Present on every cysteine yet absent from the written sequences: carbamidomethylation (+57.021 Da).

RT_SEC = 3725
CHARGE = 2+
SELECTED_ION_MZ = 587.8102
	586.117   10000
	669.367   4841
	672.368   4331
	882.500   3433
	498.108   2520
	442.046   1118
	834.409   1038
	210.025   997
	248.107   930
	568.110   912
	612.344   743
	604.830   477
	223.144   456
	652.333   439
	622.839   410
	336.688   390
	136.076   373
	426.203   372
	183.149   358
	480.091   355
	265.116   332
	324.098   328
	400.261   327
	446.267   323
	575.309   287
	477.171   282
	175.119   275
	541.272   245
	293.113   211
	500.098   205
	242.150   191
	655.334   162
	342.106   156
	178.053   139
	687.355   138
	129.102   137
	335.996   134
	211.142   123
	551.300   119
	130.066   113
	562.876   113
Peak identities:
y1 +R: 175.119
y4 +GTL: 446.267
y5 +E: 575.309
y6 +P: 672.368
y6++: 336.688
y8 +PL: 882.500
b2 +YE: 293.113
y6-NH3: 655.334
a2: 265.116
imm Y: 136.076
What it could be: {"YEPLPEGTLR": "98%"}
Molecular formula: C53H83N13O17; Calculated monoisotopic mass: 1173.6030 Da; Precursor mass error: +2.4 ppm; Backbone bonds with an ion: 5 of 9; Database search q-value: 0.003; From protein: CAAX prenyl protease (CHLRE_07g356150v5, A0A2K3DLM4); Location: 245-254; Organism: Chlamydomonas reinhardtii; Residues whose order the peaks leave open: Y1-E2, P3-L4, G7-L9

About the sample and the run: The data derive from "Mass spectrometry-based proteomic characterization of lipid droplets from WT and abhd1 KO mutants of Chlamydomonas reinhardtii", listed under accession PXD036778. The biological source of the sample is Chlamydomonas reinhardtii. Lipid droplets isolated by sucrose gradient flotation from French-press lysed N-starved cells, detergent and salt washed, trypsin digested, nanoLC-MS/MS on Q Exactive HF, label-free. Sample details: material: isolated lipid droplets; treatment: nitrogen starvation; genotype: wild type. The peptides result from digestion with trypsin. Data were collected on Q Exactive HF.